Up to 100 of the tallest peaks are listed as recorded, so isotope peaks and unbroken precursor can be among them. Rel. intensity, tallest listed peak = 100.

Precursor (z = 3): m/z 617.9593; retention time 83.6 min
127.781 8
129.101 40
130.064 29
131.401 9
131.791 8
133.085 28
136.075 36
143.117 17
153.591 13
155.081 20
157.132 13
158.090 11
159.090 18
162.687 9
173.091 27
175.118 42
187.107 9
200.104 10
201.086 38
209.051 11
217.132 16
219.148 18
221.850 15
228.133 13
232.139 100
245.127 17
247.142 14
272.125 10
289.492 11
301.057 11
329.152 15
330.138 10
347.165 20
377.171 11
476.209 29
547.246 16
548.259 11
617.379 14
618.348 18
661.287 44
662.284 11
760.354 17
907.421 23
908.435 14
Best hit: AEAAQPFMVFVNAEN(deam)GR
Confidence in the match: almost certain
Lower-ranked matches: n/a
Mods: deamidation on N15
Theoretical neutral mass: 1850.8621 Da
Precursor mass error: -3.3 ppm
Matched intensity: 53%
Organism: Nitrospira moscoviensis
Order not shown by the fragments: A1-E2, A4-V9
Peak annotations: 232.139 [y2] | 661.287 [y6] | 175.118 [y1] | 201.086 [b2] | 476.209 [y4] | 173.091 [a2] | 907.421 [y8] | 347.165 [y3] | 219.148 [int. VF-CO] | 245.127 [int. PF] | 760.354 [y7] | 217.132 [int. PF-CO] | 547.246 [y5] | 247.142 [int. VF] | 158.090 [y1-NH3] | 330.138 [y3-NH3] | 272.125 [b3] | 200.104 [int. AQ]

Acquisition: organism=Nitrospira moscoviensis. Experimental condition: run type: fraction series; strain: M-1; genome: NZ_CP011801.1; material: cells; medium: NOB mineral salts medium with nitrite; setting: membrane bioreactor, steady state; extract: soluble protein fraction, high pH reversed-phase fractionated; fraction: high pH fraction 6. Proteins were digested with trypsin. Analysis was carried out on Q Exactive.